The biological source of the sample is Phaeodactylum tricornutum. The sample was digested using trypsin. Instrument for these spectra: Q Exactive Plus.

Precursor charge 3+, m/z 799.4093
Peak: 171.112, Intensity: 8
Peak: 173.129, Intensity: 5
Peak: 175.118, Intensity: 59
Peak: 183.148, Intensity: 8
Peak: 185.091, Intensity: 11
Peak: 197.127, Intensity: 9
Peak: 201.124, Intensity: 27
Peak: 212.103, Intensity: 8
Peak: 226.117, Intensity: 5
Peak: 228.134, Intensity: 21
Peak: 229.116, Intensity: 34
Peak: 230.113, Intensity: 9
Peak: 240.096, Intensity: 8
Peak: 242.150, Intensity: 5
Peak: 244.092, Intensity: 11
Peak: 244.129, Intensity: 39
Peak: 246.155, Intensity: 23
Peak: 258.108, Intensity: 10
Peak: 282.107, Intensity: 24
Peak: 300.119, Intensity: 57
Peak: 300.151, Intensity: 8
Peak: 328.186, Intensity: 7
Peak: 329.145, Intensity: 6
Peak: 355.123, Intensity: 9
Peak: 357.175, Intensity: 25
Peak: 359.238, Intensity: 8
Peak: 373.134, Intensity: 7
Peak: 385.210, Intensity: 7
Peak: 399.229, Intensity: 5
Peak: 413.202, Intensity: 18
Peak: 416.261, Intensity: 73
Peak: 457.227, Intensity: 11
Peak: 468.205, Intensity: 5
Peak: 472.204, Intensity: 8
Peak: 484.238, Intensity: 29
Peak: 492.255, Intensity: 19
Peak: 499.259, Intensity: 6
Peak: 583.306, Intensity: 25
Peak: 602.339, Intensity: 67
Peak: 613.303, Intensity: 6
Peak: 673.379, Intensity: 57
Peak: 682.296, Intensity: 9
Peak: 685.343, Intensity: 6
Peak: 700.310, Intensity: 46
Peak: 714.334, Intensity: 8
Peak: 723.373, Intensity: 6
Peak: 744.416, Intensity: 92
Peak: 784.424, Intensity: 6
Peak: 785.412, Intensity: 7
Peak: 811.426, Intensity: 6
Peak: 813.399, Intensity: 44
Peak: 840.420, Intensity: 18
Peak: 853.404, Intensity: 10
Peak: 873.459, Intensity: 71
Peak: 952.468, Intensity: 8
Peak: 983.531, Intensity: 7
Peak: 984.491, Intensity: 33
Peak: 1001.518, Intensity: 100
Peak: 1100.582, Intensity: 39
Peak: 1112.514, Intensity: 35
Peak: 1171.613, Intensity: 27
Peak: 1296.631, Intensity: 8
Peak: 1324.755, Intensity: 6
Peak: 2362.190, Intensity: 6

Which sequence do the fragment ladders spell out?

Since the precursor at m/z 799.4093 has charge 3+, its neutral mass is 2395.206 Da.

With water plus a proton (19.018) as the starting point, the y ladder from the C-terminus reads:
y1 175.118: +156.100 = R
y2 246.155: +71.037 = A
y3 359.238: +113.083 = L/I
y4 416.261: +57.023 = G
y5 602.339: +186.078 = W
y6 673.379: +71.040 = A
y7 744.416: +71.037 = A
y8 873.459: +129.043 = E
y9 1001.518: +128.059 = Q
y10 1100.582: +99.064 = V
y11 1171.613: +71.031 = A
MH+ minus the last y ion: 1224.60 = a gap that this step does not resolve

b ladder from the N-terminus, baseline proton = 1.007:
b2 229.116: +228.109 = tentatively D + L/I, or E + V, or M + P, order unknown
b3 328.186: +99.070 = V
b4 457.227: +129.041 = E
b6 700.310: +243.083 = tentatively D + Q, or E + N, or G + W, order unknown
b7 813.399: +113.089 = L/I
b(n) 1112.514: +299.115 = a gap that this step does not resolve
b(n) 1296.631: +184.117 = tentatively A + L/I, order unknown

Joining the ladders at b 1112.514 and y 1171.613: 113.09 = L/I

What the steps support is (228.109 Da)VE(243.083 Da)L(299.115 Da)LAVQEAAWGLAR; they leave the rest open. Any L could be I.

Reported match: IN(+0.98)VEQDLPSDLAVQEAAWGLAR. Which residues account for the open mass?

228.109: IN(+0.98), 228.111 by calculation
243.083: QD, 243.086 by calculation
299.115: PSD, 299.112 by calculation
Peptide mass: 2395.202 Da (calculated).

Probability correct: 95%
Assigned peaks: {"171.112": "int(AV)", "175.118": "y1+", "185.091": "int(PS)", "201.124": "a2+", "228.134": "int(VQ)", "229.116": "b2+", "230.113": "int(EQ-CO)", "240.096": "int(EQ-H2O)", "242.150": "int(GLA)", "244.092": "int(QD)", "246.155": "y2+", "258.108": "int(EQ)", "282.107": "int(PSD-H2O)", "300.119": "int(PSD)", "328.186": "b3+", "329.145": "int(QEA)", "355.123": "int(EQD-H2O)", "357.175": "int(VEQ)", "359.238": "y3+", "373.134": "int(EQD)", "399.229": "y4-NH3+", "413.202": "int(DLPS)", "416.261": "y4+", "457.227": "b4+", "472.204": "int(N(+0.98)VEQ)", "484.238": "int(PSDLA)", "492.255": "y9-H2O++", "583.306": "int(PSDLAV)", "602.339": "y5+", "673.379": "y6+", "682.296": "b6-H2O+", "700.310": "b6+", "723.373": "y20+++", "744.416": "y7+", "813.399": "b7+", "873.459": "y8+", "984.491": "y9-NH3+", "1001.518": "y9+", "1100.582": "y10+", "1112.514": "b10+", "1171.613": "y11+", "1296.631": "b12+"}